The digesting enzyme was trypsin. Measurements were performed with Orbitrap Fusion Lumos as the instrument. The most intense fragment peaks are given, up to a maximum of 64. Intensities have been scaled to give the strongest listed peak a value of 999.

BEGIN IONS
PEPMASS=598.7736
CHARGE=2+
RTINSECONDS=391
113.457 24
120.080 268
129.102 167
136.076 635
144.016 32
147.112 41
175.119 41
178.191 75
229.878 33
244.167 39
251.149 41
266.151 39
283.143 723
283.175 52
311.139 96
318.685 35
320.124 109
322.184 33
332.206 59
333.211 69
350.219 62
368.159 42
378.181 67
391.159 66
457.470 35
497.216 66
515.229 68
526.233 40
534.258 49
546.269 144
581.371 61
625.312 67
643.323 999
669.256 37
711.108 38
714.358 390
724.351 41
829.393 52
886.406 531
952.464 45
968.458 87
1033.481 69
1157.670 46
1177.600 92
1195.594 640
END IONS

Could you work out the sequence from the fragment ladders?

With a charge of 2+, the precursor at m/z 598.7736 amounts to 1195.533 Da as a neutral molecule.

y-ion series, C-terminus onward, starting at 19.018 (water plus a proton):
y1 147.112: +128.094 = K
y3 378.181: +231.069 = maybe A + C(+57.02); order not shown
y5 546.269: +168.088 = maybe A + P; order not shown
y6 643.323: +97.054 = P
y7 714.358: +71.035 = A
y8 829.393: +115.035 = D
y9 886.406: +57.013 = G
y10 1033.481: +147.075 = F
Interval from the last y ion to the full peptide (MH+): 163.06 = Y

b ions in order from the N-terminus, measured from a proton (1.007):
b2 311.139: +310.132 = maybe F + Y; order not shown
b3 368.159: +57.020 = G

Putting the steps together: YFGDAP<gap 168.088><gap 231.069>K. This is not a full sequence.

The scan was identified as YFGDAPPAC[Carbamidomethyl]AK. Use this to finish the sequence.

168.088 Da is PA, whose residues add up to 168.090.
231.069 Da is C[Carbamidomethyl]A, whose residues add up to 231.068.
The peptide's calculated mass is 1195.533 Da.

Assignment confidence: 99%
Identified fragments: 120.08 imm. F, 129.10 y1-18, 136.08 imm. Y, 147.11 y1, 266.15 int. APP, 283.14 a2, 311.14 b2, 320.12 int. FGD, 368.16 b3, 378.18 y3, 391.16 int. FGDA, 497.22 int. PPAC[Carbamidomethyl]A, 546.27 y5, 643.32 y6, 714.36 y7, 829.39 y8, 886.41 y9, 1033.48 y10